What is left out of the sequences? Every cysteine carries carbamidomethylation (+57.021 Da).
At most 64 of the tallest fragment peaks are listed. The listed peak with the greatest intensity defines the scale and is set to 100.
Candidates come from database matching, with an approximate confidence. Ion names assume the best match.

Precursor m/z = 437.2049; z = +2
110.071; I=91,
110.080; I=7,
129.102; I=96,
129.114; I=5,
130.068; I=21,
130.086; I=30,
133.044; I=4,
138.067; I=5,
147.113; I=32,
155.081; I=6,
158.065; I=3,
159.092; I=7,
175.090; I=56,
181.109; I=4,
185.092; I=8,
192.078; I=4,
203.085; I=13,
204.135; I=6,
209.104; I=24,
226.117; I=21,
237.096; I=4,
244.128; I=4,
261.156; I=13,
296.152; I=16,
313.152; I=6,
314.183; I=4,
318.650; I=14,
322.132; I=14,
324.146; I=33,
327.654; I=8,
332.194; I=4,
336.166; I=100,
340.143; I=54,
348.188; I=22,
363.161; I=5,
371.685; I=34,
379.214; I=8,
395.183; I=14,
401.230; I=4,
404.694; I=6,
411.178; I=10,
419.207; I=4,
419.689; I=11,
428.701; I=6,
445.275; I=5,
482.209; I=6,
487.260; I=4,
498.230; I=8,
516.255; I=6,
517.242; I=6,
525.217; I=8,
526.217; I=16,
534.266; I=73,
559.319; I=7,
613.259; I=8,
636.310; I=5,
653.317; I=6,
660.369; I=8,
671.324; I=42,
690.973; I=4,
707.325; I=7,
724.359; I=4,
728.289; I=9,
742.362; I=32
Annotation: y(1) +K (147.113) | y(2) +N (261.156) | y(3) +S (348.188) | y(4) +W (534.266) | y(5) +H (671.324) | y(5)²⁺ (336.166) | y(6) +A (742.362) | y(6)²⁺ (371.685) | b(2) +MA (203.085) | b(3) +H (340.143) | b(4) +W (526.217) | b(5) +S (613.259) | y(1)-H2O (129.102) | y(1)-NH3 (130.086) | y(2)-NH3 (244.128) | y(4)-H2O (516.255) | y(4)-NH3 (517.242) | y(5)-H2O (653.317) | y(5)-NH3²⁺ (327.654) | b(3)-H2O (322.132) | a(2) (175.090) | a(4) (498.230) | internal AH-CO (181.109) | internal AH (209.104) | internal HW-CO (296.152) | internal HW (324.146) | internal AHW (395.183) | internal HWS (411.178) | internal HWSN (525.217) | imm H (110.071) | imm W (159.092)
Best candidate: MAHWSNK, confident
Modified residues: none; Matched intensity: 80%; Bonds covered: 6 of 6; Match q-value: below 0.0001; Taxon: Mus musculus; Observed mass: 872.395 Da

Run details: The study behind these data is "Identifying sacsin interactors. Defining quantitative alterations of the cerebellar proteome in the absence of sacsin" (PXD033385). Species in the dataset: Homo sapiens and Mus musculus. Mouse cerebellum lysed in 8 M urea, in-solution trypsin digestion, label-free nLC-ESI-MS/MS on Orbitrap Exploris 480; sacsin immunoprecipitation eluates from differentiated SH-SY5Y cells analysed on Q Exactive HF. Experimental condition: strain: C57BL/6; material: cerebellum; genotype: wild type; extract: whole tissue lysate (8 M urea); method: Orbitrap Exploris 480. The digest was prepared with trypsin. Acquired with HCD fragmentation.